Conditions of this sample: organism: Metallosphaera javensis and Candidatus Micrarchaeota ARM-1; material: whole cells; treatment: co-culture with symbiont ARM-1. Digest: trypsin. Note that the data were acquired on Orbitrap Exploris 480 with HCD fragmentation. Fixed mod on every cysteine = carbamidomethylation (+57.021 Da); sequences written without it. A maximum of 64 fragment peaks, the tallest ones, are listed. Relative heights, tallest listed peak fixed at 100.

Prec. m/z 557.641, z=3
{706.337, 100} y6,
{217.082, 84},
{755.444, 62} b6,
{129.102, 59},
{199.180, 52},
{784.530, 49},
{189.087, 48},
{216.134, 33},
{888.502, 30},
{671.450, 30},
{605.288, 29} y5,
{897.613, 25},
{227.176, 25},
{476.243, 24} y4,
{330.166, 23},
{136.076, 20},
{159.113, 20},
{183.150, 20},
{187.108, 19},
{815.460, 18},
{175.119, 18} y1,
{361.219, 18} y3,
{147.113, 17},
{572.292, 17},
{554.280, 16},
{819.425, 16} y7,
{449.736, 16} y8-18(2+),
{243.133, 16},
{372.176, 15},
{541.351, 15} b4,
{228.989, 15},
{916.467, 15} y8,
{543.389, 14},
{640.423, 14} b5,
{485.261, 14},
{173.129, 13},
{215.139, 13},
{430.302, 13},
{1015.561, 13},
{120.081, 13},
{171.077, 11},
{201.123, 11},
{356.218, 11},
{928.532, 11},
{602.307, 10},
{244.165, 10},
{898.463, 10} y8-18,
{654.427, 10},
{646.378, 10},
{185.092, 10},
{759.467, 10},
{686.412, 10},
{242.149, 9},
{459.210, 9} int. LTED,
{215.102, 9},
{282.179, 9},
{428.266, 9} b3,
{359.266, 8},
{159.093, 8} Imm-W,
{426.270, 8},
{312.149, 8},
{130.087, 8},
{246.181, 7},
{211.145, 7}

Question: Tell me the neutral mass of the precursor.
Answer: Multiplying (m/z − 1.00728) by 3 gives a neutral mass of 1669.901 Da.

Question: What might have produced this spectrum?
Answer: KWILVDPLTEDSVR
Reliability: secure

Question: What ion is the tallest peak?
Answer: The annotation at m/z 706.337 is y6, which stands for the last 6 residues (TEDSVR), charge 1+.

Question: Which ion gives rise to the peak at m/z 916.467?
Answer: What appears at m/z 916.467 is y8, namely the last 8 residues (PLTEDSVR), charge 1+.

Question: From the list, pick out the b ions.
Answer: b3, b4, b5 and b6.